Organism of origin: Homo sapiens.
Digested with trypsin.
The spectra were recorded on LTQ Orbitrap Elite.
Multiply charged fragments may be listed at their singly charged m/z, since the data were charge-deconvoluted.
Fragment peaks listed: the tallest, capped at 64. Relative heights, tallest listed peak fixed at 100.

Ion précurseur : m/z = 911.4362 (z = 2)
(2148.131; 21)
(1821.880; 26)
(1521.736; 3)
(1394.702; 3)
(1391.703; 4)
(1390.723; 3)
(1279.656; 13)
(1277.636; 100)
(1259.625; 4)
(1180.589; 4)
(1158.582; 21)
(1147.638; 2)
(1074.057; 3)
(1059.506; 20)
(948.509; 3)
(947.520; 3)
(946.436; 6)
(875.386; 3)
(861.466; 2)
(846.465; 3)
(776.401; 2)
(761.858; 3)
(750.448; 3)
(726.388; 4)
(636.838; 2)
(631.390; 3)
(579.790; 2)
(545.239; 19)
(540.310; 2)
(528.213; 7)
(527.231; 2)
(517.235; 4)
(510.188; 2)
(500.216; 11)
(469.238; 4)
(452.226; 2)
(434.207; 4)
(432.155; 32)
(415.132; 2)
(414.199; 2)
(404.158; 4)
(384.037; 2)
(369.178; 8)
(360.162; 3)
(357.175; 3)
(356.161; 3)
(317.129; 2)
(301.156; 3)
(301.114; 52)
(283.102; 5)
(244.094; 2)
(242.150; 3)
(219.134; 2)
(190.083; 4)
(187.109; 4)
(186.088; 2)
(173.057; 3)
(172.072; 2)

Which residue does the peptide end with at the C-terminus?
Threonine (T)

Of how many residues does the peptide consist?
Residues: 17.

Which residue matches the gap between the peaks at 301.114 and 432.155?
Measured gap 131.041 versus residue mass 131.040: a match to methionine (M).

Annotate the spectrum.
173.057 is b2+, 186.088 is int GQ, 219.134 is y2+, 283.102 is b3-H2O+, 301.114 is b3+, 317.129 is int GQM, 404.158 is a4+, 415.132 is b4-NH3+, 432.155 is b4+, 527.231 is b5-H2O+, 528.213 is b5-NH3+, 540.310 is y5+, 545.239 is b5+, 631.390 is int PLHALV, 750.448 is y7+, 1180.589 is y11+, 1259.625 is y12-H2O+, 1277.636 is y12+, 1390.723 is y13+, 1821.880 is prec+

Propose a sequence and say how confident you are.
DGQMLPGEDEPLHALVT [very strong, 99%]

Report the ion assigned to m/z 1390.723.
That peak, m/z 1390.723, is y13+: the last 13 residues (LPGEDEPLHALVT), charge 1+.